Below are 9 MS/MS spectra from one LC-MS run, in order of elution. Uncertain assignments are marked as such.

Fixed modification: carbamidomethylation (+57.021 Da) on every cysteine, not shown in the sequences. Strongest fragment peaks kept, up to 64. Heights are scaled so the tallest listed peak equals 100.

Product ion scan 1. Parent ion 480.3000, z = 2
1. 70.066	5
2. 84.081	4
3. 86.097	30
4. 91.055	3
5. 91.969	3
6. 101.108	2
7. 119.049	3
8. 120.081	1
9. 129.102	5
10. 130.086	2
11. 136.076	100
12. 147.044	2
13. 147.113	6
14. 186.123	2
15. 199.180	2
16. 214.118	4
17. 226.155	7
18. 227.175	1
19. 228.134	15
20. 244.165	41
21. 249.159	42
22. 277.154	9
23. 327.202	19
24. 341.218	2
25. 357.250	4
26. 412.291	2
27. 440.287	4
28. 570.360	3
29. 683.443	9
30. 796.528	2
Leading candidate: VQVLYIPK
Reliability: strong
Chemical formula: C47H78N10O11
Calculated mass: 958.5852 Da
Error: +0.3 ppm
Labelled peaks: 70.066 = Imm-P, 84.081 = Imm-K-NH3, 86.097 = Imm-L/I, 101.108 = Imm-K, 129.102 = y1-H2O, 130.086 = y1-NH3, 136.076 = Imm-Y, 147.113 = y1, 226.155 = y2-H2O, 228.134 = b2, 244.165 = y2, 249.159 = LY-CO internal, 277.154 = LY internal, 327.202 = b3, 341.218 = QVL internal, 357.250 = y3, 412.291 = a4, 440.287 = b4

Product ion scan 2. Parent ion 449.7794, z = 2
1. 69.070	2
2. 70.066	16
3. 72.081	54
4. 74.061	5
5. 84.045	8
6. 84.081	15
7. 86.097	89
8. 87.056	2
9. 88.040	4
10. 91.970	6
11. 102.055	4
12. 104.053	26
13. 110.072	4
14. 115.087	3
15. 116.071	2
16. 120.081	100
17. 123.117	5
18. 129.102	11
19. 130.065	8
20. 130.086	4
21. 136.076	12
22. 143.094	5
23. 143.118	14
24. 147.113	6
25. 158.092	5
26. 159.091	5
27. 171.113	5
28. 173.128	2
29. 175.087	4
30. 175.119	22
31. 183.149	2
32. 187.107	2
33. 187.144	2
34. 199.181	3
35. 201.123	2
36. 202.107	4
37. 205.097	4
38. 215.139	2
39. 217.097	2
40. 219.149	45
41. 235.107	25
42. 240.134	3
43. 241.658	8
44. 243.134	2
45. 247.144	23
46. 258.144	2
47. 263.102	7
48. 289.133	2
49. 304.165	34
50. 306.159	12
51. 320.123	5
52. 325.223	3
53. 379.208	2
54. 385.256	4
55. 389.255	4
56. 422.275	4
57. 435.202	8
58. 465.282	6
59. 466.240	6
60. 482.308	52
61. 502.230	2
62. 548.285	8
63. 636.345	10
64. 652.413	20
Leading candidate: VFGIPPLR
Reliability: weak
Labelled peaks: 70.066 = Imm-P, 72.081 = Imm-V, 86.097 = Imm-L/I, 120.081 = Imm-F, 143.118 = GI-CO internal, 158.092 = y1-NH3, 171.113 = GI internal, 175.119 = y1, 205.097 = FG internal, 219.149 = a2, 241.658 = y4++, 247.144 = b2, 304.165 = b3, 385.256 = y3, 465.282 = y4-NH3, 482.308 = y4, 652.413 = y6

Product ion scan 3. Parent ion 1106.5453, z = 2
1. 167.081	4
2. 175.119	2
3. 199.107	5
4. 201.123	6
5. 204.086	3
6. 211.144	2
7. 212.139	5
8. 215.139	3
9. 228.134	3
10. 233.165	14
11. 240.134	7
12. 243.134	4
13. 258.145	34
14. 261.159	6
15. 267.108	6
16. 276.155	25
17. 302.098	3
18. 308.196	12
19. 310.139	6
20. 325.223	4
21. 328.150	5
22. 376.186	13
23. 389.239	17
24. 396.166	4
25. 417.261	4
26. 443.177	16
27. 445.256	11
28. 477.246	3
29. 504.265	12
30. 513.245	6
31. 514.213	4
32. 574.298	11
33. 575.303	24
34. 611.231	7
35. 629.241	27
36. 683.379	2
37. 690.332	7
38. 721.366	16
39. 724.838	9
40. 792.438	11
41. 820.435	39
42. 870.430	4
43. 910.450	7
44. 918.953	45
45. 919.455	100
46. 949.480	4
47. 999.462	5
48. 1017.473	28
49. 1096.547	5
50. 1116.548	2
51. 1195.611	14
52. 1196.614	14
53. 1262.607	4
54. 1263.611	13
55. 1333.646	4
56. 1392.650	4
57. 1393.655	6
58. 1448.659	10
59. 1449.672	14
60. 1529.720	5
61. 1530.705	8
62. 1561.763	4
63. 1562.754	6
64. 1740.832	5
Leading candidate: unknown

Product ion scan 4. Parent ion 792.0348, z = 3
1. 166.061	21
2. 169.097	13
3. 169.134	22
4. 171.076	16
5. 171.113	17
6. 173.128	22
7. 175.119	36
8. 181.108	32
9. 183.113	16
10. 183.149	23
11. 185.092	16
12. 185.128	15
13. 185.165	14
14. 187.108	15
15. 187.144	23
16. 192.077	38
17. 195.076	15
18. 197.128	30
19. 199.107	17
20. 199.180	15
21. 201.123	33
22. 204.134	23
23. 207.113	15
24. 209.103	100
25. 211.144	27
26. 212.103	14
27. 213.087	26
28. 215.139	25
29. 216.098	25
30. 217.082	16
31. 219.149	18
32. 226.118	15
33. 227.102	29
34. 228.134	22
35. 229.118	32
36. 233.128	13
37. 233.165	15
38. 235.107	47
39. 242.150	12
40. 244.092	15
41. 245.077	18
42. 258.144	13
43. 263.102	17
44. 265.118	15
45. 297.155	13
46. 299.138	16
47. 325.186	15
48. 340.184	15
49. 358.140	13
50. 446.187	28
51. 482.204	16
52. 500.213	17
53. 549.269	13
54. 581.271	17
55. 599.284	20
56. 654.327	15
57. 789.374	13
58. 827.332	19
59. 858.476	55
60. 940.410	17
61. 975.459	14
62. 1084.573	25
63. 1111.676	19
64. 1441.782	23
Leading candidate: unassigned

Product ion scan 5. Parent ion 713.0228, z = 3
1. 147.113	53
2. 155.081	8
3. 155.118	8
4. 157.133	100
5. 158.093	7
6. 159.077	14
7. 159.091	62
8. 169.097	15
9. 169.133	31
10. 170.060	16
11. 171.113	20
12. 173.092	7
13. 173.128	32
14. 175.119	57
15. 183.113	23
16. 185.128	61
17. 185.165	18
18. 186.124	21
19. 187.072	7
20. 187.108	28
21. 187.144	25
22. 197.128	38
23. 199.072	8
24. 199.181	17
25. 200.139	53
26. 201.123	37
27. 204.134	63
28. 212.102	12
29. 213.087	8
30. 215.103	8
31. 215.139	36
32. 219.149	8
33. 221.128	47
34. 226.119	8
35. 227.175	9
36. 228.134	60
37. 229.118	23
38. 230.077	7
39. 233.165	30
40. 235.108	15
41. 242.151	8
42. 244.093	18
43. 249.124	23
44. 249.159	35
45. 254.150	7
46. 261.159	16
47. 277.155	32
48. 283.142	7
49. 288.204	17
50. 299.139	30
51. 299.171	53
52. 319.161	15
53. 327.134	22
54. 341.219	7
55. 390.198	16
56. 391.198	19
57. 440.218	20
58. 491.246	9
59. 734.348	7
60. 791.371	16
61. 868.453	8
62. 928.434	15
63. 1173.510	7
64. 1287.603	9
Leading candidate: ALNLYYLLMNHGGWTADGK
Reliability: very strong
Chemical formula: C98H145N25O27S
Calculated mass: 2136.0462 Da
Error: +0.2 ppm
Labelled peaks: 147.113 = y1, 157.133 = a2, 159.091 = Imm-W, 185.128 = b2, 186.124 = y2-H2O, 187.108 = y2-NH3, 204.134 = y2, 244.093 = ADG internal, 299.171 = b3, 319.161 = y3, 341.219 = LNL internal, 390.198 = y4, 391.198 = NLY internal, 440.218 = LYY internal, 491.246 = y5, 734.348 = y7, 791.371 = y8, 928.434 = y9, 1173.510 = y11

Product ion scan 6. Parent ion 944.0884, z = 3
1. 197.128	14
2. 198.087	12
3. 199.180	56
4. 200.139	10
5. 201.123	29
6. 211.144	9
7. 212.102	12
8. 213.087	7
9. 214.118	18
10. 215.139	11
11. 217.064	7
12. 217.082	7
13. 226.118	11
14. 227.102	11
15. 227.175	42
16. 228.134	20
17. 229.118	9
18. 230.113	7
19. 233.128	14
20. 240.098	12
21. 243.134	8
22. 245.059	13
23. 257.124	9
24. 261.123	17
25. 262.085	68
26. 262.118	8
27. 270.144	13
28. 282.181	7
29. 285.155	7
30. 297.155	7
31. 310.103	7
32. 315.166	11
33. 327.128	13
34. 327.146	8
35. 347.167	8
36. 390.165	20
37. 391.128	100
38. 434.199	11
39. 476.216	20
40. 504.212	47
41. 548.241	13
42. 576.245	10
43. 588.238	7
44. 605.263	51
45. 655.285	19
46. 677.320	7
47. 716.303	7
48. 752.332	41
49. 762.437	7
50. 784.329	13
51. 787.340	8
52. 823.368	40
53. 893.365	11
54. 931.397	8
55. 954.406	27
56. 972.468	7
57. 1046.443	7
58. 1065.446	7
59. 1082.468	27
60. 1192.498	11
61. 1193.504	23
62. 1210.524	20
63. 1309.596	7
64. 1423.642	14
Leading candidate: M(+15.99)NEIPYEWGTAVNVQQMAFGNSGDR
Reliability: very strong
Chemical formula: C121H180N34O41S2
Calculated mass: 2829.2487 Da
Error: -1.9 ppm
Labelled peaks: 198.087 = b2-CH4SO, 200.139 = VQ-CO internal, 211.144 = IP internal, 212.102 = GTA-H2O internal, 214.118 = VN internal, 215.139 = EI-CO internal, 228.134 = VQ internal, 230.113 = GTA internal, 233.128 = PY-CO internal, 243.134 = EI internal, 245.059 = b2-NH3, 257.124 = QQ internal, 261.123 = PY internal, 262.085 = b2, 285.155 = AVN internal, 327.128 = b3-CH4SO, 347.167 = y3, 390.165 = PYE internal, 391.128 = b3, 434.199 = y4, 476.216 = a4, 504.212 = b4, 548.241 = y5, 576.245 = PYEW internal, 588.238 = y6-NH3, 605.263 = y6, 752.332 = y7, 823.368 = y8, 893.365 = b7, 954.406 = y9, 1065.446 = y10-NH3, 1082.468 = y10, 1193.504 = y11-NH3, 1210.524 = y11, 1309.596 = y12, 1423.642 = y13

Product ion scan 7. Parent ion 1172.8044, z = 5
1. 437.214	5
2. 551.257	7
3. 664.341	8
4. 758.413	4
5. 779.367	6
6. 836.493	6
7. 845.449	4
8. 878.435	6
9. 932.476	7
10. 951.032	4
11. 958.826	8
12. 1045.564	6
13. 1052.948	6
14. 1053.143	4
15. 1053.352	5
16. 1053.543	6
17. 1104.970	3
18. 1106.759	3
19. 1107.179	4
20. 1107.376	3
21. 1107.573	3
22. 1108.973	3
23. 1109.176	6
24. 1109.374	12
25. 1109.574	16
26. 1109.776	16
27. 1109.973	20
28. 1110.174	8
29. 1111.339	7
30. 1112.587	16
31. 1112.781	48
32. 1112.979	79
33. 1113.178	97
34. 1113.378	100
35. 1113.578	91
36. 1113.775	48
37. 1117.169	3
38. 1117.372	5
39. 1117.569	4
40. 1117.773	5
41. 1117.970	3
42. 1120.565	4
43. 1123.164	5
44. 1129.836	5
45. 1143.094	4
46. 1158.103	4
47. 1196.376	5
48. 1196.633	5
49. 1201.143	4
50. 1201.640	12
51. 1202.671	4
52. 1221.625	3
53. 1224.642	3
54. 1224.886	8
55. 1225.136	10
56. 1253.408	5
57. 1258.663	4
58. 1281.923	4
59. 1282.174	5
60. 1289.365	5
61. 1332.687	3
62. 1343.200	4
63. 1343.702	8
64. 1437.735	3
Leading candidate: not identified

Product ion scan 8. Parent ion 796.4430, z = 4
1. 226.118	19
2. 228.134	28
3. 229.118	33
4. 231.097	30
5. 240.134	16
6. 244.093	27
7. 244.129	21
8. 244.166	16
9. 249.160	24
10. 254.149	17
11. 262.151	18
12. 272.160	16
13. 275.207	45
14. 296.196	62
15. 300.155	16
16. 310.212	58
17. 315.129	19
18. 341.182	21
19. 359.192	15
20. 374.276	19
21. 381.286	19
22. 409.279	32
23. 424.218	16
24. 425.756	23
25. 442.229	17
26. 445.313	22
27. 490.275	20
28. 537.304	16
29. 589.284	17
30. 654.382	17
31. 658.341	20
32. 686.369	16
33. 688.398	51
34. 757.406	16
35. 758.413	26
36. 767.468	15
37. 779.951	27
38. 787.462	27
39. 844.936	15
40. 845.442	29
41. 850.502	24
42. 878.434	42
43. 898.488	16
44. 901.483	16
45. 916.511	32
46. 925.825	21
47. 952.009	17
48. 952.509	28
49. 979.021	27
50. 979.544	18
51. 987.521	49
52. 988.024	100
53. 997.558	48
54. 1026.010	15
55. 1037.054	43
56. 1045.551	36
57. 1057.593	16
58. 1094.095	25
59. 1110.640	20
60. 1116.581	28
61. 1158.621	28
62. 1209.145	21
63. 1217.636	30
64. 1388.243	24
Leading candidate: no peptide assigned

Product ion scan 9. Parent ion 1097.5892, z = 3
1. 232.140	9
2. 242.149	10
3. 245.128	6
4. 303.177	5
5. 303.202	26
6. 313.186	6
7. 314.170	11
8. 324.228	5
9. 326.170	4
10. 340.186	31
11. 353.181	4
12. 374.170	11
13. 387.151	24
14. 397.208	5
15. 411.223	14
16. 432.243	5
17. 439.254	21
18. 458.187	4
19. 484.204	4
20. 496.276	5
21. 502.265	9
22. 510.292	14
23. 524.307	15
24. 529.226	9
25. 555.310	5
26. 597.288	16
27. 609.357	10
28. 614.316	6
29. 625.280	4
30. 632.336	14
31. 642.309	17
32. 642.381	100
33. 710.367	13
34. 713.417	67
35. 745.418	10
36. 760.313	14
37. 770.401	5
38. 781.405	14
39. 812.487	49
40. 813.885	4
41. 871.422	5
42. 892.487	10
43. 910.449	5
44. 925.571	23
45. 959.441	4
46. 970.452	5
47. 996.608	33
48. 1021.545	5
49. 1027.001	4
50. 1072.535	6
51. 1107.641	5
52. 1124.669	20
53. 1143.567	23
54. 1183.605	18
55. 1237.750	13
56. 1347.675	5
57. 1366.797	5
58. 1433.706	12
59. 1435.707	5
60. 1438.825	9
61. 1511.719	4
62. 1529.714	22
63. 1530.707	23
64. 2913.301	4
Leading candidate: ALDDNLKPFEPSSDPLLAELQAIVAPLEVGK selected as M+1
Reliability: strong
Chemical formula: C149H241N35O48
Calculated mass: 3288.7493 Da
Labelled peaks: 242.149 = LQ internal, 245.128 = PF internal, 303.202 = y3, 313.186 = LQA internal, 314.170 = LAE internal, 324.228 = PLL internal, 326.170 = DPL internal, 340.186 = PLE internal, 374.170 = PFE internal, 387.151 = PSSD internal, 411.223 = APLE internal, 432.243 = y4, 439.254 = DPLL internal, 458.187 = LDDN internal, 484.204 = PSSDP internal, 496.276 = PLEVG internal, 502.265 = KPFE internal, 524.307 = PLLAE internal, 529.226 = b5, 597.288 = PSSDPL internal, 614.316 = a6, 625.280 = b6-NH3, 642.309 = b6, 642.381 = y6, 713.417 = y7, 770.401 = b7, 812.487 = y8, 813.885 = b15++, 925.571 = y9, 996.608 = y10, 1027.001 = b19++, 1107.641 = y11-NH3, 1124.669 = y11, 1143.567 = b10, 1237.750 = y12, 1366.797 = y13, 1529.714 = b14, 1530.707 = b14 13C

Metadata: Protein cleavage by trypsin. Recorded with HCD fragmentation (instrument: Q Exactive).